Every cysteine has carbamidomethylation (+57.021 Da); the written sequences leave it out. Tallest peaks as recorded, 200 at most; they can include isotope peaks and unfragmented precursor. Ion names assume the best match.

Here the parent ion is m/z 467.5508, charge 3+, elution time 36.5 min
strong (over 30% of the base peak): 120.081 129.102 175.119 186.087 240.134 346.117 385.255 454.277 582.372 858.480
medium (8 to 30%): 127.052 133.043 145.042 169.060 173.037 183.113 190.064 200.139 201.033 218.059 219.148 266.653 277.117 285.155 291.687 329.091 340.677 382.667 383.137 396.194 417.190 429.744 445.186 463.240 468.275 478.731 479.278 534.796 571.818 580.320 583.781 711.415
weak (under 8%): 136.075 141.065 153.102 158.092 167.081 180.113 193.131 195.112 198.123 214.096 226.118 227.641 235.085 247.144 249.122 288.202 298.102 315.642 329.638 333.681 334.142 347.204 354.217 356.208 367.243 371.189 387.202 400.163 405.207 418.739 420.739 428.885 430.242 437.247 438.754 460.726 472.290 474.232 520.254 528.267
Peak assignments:
* 120.081 = F immonium
* 133.043 = a1
* 158.092 = y1-NH3
* 175.119 = y1
* 186.087 = internal GQ
* 190.064 = a2
* 193.131 = y3²⁺
* 218.059 = b2
* 219.148 = internal VF-CO
* 227.641 = y4-H3PO4²⁺
* 247.144 = internal VF
* 249.122 = internal FE-CO
* 277.117 = internal FE
* 285.155 = internal GQV
* 288.202 = y2
* 291.687 = y5-H3PO4²⁺
* 329.091 = b3-NH3
* 340.677 = y5²⁺
* 346.117 = b3
* 356.208 = y6-H3PO4²⁺
* 367.243 = y3-H2O
* 385.255 = y3
* 396.194 = y6-H2O²⁺
* 417.190 = a4
* 429.744 = y7-H3PO4²⁺
* 430.242 = y7-H3PO4²⁺ iso1
* 445.186 = b4
* 454.277 = y4-H3PO4
* 478.731 = y7²⁺
* 479.278 = y8-H3PO4²⁺
* 528.267 = y8²⁺
* 571.818 = y10-H3PO4²⁺
* 582.372 = y5-H3PO4
* 583.781 = y9-NH3²⁺
* 711.415 = y6-H3PO4
* 858.480 = y7-H3PO4
Putative peptide: CGQVFEKS[+79.9663]PLR
Probability: 0.99
Modified residues: phosphorylation on S8
Elemental formula: C57H94N17O20PS
Precursor mass error: -1.0 ppm
Explained intensity: 66%
From protein: Large ribosomal subunit protein eL20 (RPL18A, Q02543)
Taxon: Homo sapiens
Peptide ends: one end was not made by the enzyme

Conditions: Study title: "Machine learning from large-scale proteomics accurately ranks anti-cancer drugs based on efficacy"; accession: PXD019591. Sample organism: Homo sapiens. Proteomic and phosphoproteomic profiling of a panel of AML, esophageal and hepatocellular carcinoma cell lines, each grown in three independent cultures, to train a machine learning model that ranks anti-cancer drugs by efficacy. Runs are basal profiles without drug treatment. Experimental condition: material: cancer cell line. Digestion enzyme: trypsin. For these measurements the instrument was Q Exactive Plus.